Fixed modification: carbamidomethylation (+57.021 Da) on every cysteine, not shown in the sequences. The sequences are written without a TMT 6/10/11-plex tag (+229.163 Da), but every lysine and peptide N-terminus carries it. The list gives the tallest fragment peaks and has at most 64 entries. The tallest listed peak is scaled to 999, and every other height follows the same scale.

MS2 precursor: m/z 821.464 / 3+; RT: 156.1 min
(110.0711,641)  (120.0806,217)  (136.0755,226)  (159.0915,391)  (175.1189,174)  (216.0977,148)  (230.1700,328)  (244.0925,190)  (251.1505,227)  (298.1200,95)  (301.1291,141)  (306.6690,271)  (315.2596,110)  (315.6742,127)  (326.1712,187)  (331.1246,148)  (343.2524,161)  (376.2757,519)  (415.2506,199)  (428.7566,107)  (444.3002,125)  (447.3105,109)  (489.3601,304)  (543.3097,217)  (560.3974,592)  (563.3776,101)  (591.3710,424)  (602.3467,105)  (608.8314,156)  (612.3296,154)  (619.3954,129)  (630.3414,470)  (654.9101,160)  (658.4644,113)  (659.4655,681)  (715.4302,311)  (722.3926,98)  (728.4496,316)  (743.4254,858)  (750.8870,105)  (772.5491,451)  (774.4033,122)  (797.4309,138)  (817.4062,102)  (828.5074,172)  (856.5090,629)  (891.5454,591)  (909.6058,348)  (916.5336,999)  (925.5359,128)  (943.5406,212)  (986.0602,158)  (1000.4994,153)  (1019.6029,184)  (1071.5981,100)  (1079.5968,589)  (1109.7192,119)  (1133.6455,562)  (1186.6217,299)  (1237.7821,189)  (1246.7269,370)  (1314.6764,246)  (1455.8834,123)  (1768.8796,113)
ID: LTFPLDYHLNQPFIFVLR [99%]
Modifications: only the fixed ones; Chemical formula: C118[13C]4H181N26[15N]O27; Intensity explained: 36%; Backbone bonds with an ion: 10 of 17; Source protein: Pigment epithelium-derived factor (SERPINF1, Q95121)
What each peak is: 916.5336 [b6], 110.0711 [H immonium], 891.5454 [y7], 1079.5968 [b7], 1133.6455 [y9], 591.3710 [b3], 1246.7269 [y10], 230.1700 [tag ion], 136.0755 [Y immonium], 120.0806 [F immonium], 326.1712 [int. PLD], 1019.6029 [y8], 175.1189 [y1], 343.2524 [b1], 608.8314 [b8 2+], 444.3002 [b2], 315.2596 [a1], 563.3776 [a3], 722.3926 [b10 2+]

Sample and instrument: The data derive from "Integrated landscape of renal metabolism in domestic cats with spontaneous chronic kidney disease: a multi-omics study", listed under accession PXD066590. The sample under study is from Felis catus. Conditions of this sample: material: kidney medulla. The enzyme used for digestion was trypsin. Run on Orbitrap Fusion Lumos.